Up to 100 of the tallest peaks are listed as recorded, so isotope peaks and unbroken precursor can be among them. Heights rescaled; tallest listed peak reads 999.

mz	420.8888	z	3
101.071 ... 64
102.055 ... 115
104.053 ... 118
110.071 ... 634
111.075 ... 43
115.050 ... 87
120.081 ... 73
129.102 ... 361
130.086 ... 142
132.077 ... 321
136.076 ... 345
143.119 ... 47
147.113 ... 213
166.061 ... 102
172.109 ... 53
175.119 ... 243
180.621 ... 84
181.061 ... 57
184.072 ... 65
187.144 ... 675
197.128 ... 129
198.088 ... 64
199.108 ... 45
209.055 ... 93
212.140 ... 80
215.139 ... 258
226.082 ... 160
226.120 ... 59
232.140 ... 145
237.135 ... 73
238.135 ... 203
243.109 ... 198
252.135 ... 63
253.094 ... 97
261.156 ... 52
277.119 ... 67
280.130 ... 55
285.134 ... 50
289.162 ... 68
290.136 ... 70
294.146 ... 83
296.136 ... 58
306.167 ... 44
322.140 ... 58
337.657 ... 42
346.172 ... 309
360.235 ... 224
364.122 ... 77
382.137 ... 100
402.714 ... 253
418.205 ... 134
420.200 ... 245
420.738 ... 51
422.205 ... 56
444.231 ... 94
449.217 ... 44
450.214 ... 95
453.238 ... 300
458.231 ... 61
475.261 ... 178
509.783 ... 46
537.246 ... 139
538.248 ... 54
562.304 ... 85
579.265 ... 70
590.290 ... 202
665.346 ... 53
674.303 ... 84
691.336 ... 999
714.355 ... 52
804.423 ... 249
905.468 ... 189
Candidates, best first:
#1 NQITITN(deam)DKGR | 0.99
Monoisotopic mass: 1259.6470 Da
Error: -1.9 ppm
Backbone bonds with an ion: 9 of 10
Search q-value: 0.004
Residues whose order the peaks leave open: N1-Q2
Ions assigned:
  691.336 y6
  187.144 internal IT-CO
  346.172 y6(2+)
  453.238 y8(2+)
  215.139 internal IT
  402.714 y7(2+)
  804.423 y7
  175.119 y1
  360.235 y3
  238.135 y4(2+)
  590.290 y5
  243.109 b2
  905.468 y8
  475.261 y4
  226.082 b2-NH3
  232.140 y2
  197.128 internal IT-H2O
  444.231 y8-H2O(2+)
  180.621 y3(2+)
  101.071 imm(Q)
  458.231 y4-NH3
  172.109 y3-NH3(2+)
  509.783 y9(2+)
  337.657 y6-NH3(2+)

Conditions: Recorded for this sample: organism: Blastocrithidia nonstop; strain: p57; material: cells; extract: tryptic peptides (FASP). The peptides come from proteins digested with trypsin. Fragment spectra were generated by HCD and measured on LTQ Orbitrap Elite.